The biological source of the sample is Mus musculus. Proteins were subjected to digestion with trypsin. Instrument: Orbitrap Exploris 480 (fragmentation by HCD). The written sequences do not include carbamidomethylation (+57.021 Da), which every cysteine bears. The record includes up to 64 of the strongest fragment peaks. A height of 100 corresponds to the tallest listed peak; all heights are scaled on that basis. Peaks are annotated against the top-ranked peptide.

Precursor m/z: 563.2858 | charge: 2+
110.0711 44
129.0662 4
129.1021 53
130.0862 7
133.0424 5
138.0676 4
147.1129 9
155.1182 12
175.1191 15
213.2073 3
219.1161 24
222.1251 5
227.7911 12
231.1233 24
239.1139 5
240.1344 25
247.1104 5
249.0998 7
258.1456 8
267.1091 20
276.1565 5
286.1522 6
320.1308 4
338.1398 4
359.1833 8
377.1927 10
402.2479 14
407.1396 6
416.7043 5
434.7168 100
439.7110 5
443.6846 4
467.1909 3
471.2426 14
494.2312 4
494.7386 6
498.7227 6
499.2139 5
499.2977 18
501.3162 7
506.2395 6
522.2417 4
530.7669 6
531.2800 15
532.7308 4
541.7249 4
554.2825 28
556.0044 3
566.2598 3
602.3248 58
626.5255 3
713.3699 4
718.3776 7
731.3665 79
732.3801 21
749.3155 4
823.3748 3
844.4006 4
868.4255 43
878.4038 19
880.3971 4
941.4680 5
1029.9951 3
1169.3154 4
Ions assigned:
| m/z | ion |
|---|---|
| 434.7168 | y7++ |
| 731.3665 | y6 |
| 602.3248 | y5 |
| 110.0711 | imm. H |
| 868.4255 | y7 |
| 554.2825 | prec-H2O++ |
| 240.1344 | b2-H2O |
| 267.1091 | int. HE |
| 175.1191 | y1 |
| 402.2479 | y3 |
| 377.1927 | b3-H2O |
| 258.1456 | b2 |
| 249.0998 | int. HE-H2O |
| 286.1522 | y2-NH3 |
| 506.2395 | b4-H2O |
| 239.1139 | int. HE-CO |
| 467.1909 | int. HEAE |
Top hit: EKHEAEVQR
Match probability: 0.99
Also possible: none found
Modifications: none
Chemical formula: C46H76N16O17
Cleavages seen: 5 of 8
Organism: Mus musculus